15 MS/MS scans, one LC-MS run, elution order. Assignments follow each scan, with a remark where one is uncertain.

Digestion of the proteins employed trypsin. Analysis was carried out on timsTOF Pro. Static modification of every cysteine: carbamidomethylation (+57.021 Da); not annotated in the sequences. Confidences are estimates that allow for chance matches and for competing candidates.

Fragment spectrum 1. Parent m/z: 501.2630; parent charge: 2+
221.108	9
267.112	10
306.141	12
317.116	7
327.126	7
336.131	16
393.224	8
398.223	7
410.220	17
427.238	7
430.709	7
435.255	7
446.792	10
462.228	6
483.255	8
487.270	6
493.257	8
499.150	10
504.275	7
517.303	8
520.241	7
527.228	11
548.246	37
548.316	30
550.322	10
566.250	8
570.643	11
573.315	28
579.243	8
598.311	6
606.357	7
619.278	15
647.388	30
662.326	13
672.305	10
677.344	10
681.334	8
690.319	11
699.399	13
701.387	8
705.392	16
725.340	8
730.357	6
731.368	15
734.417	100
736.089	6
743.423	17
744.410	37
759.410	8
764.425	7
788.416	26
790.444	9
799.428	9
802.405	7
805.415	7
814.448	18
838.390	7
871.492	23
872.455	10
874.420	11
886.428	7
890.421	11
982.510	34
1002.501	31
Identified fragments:
b2	267.112
b3-H2O	336.131
y7-H2O^2	427.238
y4	548.316
y5	647.388
y6	734.417
y7	871.492
Top candidate: EHSVYLPR at M+1
Assignment confidence: 0.95
Runners-up: nothing close

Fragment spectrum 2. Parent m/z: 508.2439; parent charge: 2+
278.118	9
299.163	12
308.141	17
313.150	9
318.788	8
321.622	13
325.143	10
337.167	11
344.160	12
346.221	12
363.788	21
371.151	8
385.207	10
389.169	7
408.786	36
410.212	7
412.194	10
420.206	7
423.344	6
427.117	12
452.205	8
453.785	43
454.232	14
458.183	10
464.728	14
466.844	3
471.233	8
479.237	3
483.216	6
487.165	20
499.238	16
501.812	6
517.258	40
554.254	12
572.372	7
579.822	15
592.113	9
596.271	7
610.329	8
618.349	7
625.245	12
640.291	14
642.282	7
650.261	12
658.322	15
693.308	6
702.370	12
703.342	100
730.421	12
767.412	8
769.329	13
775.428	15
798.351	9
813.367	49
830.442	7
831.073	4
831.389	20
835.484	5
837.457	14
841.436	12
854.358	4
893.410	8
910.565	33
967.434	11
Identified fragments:
b3	313.150
internal PQW	412.194
y4	420.206
y8^2	464.728
a4	471.233
b4	499.238
y5	517.258
b5	596.271
b6-H2O	693.308
y6	703.342
b7	798.351
y7	831.389
Top candidate: SPQWPN[Deamidated]SAK
Assignment confidence: 0.95
Runners-up: nothing close

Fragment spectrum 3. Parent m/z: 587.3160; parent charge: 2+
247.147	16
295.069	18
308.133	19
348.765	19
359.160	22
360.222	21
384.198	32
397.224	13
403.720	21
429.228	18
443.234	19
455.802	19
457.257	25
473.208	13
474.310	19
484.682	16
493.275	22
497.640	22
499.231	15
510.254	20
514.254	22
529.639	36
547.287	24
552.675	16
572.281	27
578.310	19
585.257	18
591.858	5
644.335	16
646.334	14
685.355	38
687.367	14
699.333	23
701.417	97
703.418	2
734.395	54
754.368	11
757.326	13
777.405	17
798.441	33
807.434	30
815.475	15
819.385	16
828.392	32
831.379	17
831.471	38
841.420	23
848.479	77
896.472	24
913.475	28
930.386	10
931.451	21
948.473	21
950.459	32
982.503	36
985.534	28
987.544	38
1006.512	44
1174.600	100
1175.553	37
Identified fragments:
b3-H2O	308.133
y3-NH3	359.160
internal FVI	360.222
internal HFV	384.198
b4	473.208
y8^2	493.275
b9^2	514.254
b5	572.281
parent-H2O^2	578.310
b6	685.355
y6	701.417
b7	798.441
y7-NH3	831.471
y7	848.479
b8	913.475
y8	985.534
Top candidate: TSHFVIIDNK
Assignment confidence: 0.99
Runners-up: nothing close

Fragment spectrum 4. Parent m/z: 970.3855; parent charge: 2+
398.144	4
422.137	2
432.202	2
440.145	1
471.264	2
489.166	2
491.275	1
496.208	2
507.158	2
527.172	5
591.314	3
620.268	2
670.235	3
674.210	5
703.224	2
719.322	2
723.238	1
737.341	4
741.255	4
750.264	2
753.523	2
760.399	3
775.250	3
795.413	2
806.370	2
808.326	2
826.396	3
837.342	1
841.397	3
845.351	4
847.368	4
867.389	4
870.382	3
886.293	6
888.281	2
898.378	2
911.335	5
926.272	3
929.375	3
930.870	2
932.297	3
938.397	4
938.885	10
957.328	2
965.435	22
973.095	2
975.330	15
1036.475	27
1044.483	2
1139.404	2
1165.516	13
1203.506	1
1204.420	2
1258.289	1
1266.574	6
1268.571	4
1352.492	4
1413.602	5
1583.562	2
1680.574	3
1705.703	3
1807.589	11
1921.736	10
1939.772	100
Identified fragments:
y4-H2O	471.264
b5	674.210
y6-H2O	719.322
y6	737.341
b6	775.250
y14^2	845.351
b7-H2O	886.293
b8-H2O	957.328
y8	965.435
b8	975.330
y9	1036.475
y10	1165.516
y11	1266.574
parent	1939.772
Top candidate: SM[Dioxidation]YEMTEAPMM[Oxidation]TEVNK
Assignment confidence: 0.25
Runners-up: SMYEM[Dioxidation]TEAPMM[Oxidation]TEVNK (0.10)

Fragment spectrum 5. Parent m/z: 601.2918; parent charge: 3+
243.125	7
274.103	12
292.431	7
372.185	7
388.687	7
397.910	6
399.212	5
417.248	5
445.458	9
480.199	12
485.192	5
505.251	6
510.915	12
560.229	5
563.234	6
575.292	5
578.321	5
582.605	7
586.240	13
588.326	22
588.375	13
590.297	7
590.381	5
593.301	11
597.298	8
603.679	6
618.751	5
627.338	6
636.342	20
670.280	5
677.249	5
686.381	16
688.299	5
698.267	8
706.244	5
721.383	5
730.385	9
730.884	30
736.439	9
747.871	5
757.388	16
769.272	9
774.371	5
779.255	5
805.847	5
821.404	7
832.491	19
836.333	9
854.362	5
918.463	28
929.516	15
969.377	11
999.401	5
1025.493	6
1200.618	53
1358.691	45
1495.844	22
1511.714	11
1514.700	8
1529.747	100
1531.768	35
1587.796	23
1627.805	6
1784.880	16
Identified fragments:
b9^2	485.192
y6	588.375
b13-H2O^2	670.280
y8	832.491
b9	969.377
y14-H2O	1511.714
y14	1529.747
Top candidate: DGVCQSHGQPFGSVVVK at M+1
Assignment confidence: 0.30
Runners-up: nothing close

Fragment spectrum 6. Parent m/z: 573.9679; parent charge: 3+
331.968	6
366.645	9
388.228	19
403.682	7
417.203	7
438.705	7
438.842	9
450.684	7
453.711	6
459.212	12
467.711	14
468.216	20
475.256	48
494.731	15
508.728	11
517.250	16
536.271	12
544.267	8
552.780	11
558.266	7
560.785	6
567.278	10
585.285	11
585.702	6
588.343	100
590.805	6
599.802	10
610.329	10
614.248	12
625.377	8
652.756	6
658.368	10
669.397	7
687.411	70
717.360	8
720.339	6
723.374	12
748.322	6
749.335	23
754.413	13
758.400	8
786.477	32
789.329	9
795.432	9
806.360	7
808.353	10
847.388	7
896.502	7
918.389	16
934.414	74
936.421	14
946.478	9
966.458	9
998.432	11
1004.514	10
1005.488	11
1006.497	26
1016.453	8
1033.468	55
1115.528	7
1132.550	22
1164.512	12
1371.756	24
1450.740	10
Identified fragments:
y4	388.228
b6^2	403.682
b7^2	467.711
y5	475.256
b8-NH3^2	508.728
b8^2	517.250
b9-NH3^2	558.266
y6	588.343
y7-H2O	669.397
y7	687.411
b5	749.335
y14-H2O^2	758.400
y8	786.477
b6-NH3	789.329
b6	806.360
b7	934.414
a8	1005.488
b8-NH3	1016.453
b8	1033.468
b9-NH3	1115.528
b9	1132.550
Top candidate: WYRQN[Deamidated]GQVVLSGVGR
Assignment confidence: 0.90
Runners-up: WYRQ[Deamidated]NGQVVLSGVGR (0.10)

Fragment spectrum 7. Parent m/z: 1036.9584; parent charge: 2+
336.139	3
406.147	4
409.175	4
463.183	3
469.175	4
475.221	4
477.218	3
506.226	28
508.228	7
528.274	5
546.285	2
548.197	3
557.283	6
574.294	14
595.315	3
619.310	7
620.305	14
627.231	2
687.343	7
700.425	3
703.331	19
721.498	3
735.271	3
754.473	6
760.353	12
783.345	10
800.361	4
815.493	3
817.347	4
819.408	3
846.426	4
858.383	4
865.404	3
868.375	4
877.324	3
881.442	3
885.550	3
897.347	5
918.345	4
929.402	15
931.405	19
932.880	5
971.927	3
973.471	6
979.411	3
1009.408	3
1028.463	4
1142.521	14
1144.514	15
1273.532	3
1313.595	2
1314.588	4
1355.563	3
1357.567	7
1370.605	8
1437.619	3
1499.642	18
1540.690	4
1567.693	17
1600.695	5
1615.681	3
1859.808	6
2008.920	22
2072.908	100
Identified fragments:
b4	475.221
b5	574.294
b6	703.331
b7	760.353
y7	929.402
b9	931.405
y8	1028.463
y9	1142.521
b11	1144.514
y11	1313.595
y12	1370.605
y13	1499.642
Top candidate: VLM[Oxidation]DVEGGNNVMYLPM[Dioxidation]DK
Assignment confidence: 0.20
Runners-up: VLM[Oxidation]DVEGGNNVM[Dioxidation]YLPMDK (0.15)

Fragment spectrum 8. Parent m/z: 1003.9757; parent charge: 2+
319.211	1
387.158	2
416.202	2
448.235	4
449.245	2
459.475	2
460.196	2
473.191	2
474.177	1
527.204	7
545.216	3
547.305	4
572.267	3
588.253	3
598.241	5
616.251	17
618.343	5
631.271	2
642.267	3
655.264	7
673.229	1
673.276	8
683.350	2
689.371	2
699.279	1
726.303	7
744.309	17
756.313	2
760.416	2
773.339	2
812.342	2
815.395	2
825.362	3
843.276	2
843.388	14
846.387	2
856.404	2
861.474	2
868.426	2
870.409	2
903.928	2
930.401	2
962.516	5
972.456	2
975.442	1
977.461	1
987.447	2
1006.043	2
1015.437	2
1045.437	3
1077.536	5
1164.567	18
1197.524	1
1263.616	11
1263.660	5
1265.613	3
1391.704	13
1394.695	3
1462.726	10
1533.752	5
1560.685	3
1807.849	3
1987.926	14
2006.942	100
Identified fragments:
y4	448.235
b5	474.177
b6-H2O	527.204
b6	545.216
y5	547.305
b7-H2O	598.241
b7	616.251
y6	618.343
b8-H2O	655.264
b8	673.276
y7	689.371
b9-H2O	726.303
b9	744.309
y8	760.416
b10-H2O	825.362
b10	843.388
y9	861.474
y19^2	868.426
y20^2	903.928
b11	930.401
y10	962.516
b12	1045.437
y11	1077.536
y12	1164.567
y13	1263.660
y15	1391.704
y16	1462.726
y17	1533.752
parent	2006.942
Top candidate: EAASDAAGAVSDTTAAAVEATK
Assignment confidence: 0.75
Runners-up: nothing close

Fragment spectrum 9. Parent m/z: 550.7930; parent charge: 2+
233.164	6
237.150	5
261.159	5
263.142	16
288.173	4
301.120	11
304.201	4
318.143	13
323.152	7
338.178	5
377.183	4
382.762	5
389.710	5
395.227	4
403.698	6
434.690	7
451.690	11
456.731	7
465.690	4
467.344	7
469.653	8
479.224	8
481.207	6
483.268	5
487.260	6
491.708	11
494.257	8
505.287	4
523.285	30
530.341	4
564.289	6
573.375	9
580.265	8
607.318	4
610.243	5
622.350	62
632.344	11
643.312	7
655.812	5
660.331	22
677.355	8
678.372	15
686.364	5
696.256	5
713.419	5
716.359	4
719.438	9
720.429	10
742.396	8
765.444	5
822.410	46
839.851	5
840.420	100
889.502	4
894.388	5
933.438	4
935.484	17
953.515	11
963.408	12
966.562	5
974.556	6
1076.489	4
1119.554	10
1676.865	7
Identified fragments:
a2	233.164
b2	261.159
b3	479.224
internal W[Dioxidation]VY	481.207
y4	523.285
y5	622.350
b6-H2O	822.410
b6	840.420
y7	953.515
Top candidate: FLW[Dioxidation]VYVNK
Assignment confidence: 0.90
Runners-up: nothing close

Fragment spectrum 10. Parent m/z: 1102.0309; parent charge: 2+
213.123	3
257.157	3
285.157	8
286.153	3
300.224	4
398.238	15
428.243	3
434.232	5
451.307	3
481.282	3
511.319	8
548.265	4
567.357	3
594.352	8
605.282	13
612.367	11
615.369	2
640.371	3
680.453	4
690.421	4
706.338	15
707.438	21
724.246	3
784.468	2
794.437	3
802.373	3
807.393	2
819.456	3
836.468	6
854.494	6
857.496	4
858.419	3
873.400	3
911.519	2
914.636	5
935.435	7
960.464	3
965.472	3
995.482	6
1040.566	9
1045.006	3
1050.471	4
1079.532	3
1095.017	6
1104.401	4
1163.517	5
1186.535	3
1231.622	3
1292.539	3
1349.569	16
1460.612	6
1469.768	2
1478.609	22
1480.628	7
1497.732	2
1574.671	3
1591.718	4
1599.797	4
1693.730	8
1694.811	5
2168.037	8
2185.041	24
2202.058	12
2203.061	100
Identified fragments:
a3	257.157
b3	285.157
b4	398.238
b5	511.319
y5	548.265
b6-H2O	594.352
y6	605.282
b6	612.367
y7	706.338
b7-H2O	707.438
b8	854.494
b9	911.519
y19^2	995.482
b10	1040.566
y20^2	1045.006
y11	1163.517
y12	1292.539
y13	1349.569
y14-H2O	1460.612
y14	1478.609
b14	1497.732
y15-NH3	1574.671
y15	1591.718
parent	2203.061
Top candidate: NVALLTIEGENDDITGN[Deamidated]GQTK
Assignment confidence: 0.85
Runners-up: NVALLTIEGENDDITGNGQ[Deamidated]TK (0.10)

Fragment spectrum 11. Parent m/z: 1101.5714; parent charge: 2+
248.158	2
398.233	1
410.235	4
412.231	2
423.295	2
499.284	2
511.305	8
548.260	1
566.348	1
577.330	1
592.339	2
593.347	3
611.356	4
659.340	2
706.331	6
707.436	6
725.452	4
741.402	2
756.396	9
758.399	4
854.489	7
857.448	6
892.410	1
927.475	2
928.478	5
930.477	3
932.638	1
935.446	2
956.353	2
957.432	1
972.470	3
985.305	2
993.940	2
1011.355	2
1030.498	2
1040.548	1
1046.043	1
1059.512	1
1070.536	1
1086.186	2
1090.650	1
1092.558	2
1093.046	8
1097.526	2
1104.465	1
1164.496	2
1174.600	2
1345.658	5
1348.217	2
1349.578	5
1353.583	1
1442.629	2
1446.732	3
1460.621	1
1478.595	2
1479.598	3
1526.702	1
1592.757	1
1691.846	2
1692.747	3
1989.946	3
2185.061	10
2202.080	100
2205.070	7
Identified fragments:
b4	410.235
b6-H2O	592.339
y5	659.340
y6	756.396
y7	857.448
y8	928.478
parent-H2O^2	1092.558
parent-NH3^2	1093.046
y10	1174.600
b13	1345.658
b14	1446.732
y14	1592.757
y15	1691.846
Top candidate: NPVVTVM[Oxidation]VN[Deamidated]GFVATPEQQVR
Assignment confidence: 0.50
Runners-up: NPVVTVM[Oxidation]VNGFVATPEQQVR at M+1 (0.15)

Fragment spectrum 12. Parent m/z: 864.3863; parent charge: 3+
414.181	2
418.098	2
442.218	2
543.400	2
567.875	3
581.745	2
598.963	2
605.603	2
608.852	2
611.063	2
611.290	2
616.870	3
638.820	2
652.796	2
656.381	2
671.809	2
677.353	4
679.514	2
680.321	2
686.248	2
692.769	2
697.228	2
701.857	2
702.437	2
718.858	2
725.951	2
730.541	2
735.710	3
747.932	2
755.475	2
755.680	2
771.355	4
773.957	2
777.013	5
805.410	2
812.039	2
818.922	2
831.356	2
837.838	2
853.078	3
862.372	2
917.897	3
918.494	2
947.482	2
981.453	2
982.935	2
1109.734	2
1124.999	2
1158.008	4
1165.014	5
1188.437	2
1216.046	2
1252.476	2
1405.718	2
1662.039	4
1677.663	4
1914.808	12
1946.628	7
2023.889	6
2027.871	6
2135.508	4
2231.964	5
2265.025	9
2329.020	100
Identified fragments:
b6	677.353
y20^3	777.013
b7	805.410
b8	918.494
y20^2	1165.014
y16	1914.808
y17	2027.871
y19	2231.964
y20-CH4SO	2265.025
y20	2329.020
Top candidate: VYPGFIQLSGFM[Oxidation]SMNM[Dioxidation]DNHINK
Assignment confidence: 0.15
Runners-up: VYPGFIQLSGFM[Oxidation]SM[Dioxidation]NMDNHINK (0.10); VYPGFIQLSGFMSM[Dioxidation]NM[Oxidation]DNHINK (0.10)

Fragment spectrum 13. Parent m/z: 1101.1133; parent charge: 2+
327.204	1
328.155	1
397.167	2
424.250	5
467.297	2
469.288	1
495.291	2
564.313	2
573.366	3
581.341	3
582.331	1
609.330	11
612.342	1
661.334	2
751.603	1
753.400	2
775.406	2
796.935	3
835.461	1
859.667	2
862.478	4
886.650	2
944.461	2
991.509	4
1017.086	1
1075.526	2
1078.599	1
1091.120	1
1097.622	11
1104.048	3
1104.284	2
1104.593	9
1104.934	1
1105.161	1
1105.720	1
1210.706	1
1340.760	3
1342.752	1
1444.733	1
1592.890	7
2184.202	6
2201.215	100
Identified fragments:
b5	424.250
a6	467.297
b6	495.291
y5	573.366
b7	609.330
b10	862.478
b11	991.509
y10	1097.622
b12	1104.593
y11	1210.706
b15	1444.733
y15	1592.890
parent	2201.215
Top candidate: PAIAAANPGVELPNEAITVVVR
Assignment confidence: 0.90
Runners-up: nothing close

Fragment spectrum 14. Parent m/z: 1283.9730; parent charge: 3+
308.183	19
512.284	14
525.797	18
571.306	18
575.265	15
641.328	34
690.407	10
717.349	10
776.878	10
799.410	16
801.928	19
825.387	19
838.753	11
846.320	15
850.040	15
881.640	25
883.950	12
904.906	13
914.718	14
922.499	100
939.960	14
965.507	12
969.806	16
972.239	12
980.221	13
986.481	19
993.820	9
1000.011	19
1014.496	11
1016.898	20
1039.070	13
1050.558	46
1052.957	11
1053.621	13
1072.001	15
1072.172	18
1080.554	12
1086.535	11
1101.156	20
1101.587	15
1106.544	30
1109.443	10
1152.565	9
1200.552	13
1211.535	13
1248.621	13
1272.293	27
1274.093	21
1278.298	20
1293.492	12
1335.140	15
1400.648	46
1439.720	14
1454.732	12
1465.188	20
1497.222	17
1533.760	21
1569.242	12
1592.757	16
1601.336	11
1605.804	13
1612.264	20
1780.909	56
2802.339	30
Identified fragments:
y4	512.284
b6	571.306
y5	641.328
y8	922.499
y9	1050.558
b13-H2O	1152.565
parent-NH3^3	1278.298
y29^2	1497.222
b20	1780.909
Top candidate: VSLGDVGSAAQANNAVLAAAFAN[Deamidated]GGDETNLQPAIEFFAK
Assignment confidence: 0.40
Runners-up: VSLGDVGSAAQANNAVLAAAFANGGDETNLQPAIEFFAK at M+1 (0.15); VSLGDVGSAAQANNAVLAAAFANGGDETN[Deamidated]LQPAIEFFAK (0.05)

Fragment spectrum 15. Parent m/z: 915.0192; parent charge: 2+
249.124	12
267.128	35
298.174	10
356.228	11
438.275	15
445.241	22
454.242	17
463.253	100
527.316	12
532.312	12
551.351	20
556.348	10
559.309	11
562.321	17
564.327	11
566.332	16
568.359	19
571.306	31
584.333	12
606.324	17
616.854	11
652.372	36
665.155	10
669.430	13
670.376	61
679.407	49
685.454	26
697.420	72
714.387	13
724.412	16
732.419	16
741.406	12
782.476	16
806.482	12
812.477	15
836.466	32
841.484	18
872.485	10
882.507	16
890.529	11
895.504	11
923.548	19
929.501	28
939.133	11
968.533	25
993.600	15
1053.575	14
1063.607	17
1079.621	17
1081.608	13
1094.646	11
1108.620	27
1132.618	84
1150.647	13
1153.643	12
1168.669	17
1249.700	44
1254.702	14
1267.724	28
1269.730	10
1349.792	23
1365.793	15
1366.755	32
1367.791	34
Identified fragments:
y2-H2O	249.124
internal LPS	298.174
y4-H2O	445.241
y4	463.253
b5	527.316
y5	562.321
b6-H2O	566.332
internal PSISSV	571.306
b6	584.333
a7	669.430
b7-H2O	679.407
b7	697.420
b11-H2O	1063.607
y11	1132.618
b12-H2O	1150.647
b13-H2O	1249.700
b13	1267.724
Top candidate: LQTLAGLPSISSVVPVTF
Assignment confidence: 0.85
Runners-up: nothing close